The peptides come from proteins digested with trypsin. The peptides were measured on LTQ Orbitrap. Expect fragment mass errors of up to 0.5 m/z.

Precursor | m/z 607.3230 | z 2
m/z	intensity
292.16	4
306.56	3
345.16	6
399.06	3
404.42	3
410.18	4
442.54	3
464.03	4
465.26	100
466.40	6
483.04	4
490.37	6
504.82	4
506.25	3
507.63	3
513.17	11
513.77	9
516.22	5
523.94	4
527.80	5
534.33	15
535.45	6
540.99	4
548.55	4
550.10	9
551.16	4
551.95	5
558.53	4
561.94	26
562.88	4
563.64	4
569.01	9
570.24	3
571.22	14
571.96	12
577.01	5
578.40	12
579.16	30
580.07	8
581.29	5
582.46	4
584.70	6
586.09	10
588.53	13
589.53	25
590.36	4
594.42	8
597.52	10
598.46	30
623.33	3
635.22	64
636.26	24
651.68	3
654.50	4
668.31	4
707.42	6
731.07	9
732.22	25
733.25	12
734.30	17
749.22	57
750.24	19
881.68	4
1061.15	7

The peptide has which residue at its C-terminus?
That is lysine (K).

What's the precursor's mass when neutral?
Taking the proton mass 1.00728 off the m/z and then multiplying by 2 gives 1212.631 Da.

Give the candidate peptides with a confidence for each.
GMYQVGLPSQK[+6.0201] [99%]

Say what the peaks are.
y4 = 465.26; y6 = 635.22; b7 = 749.22; b5 = 579.16; precursor-H2O++ = 598.46; b7-NH3 = 732.22; b7 isotope = 750.24; y7 = 734.30; b7-NH3 isotope = 733.25; y5 = 578.40; y9++ = 513.17; b5 isotope = 580.07; y4 isotope = 466.40

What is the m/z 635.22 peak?
Assignment for m/z 635.22: y6, i.e. the last 6 residues (GLPSQK), charge 1+.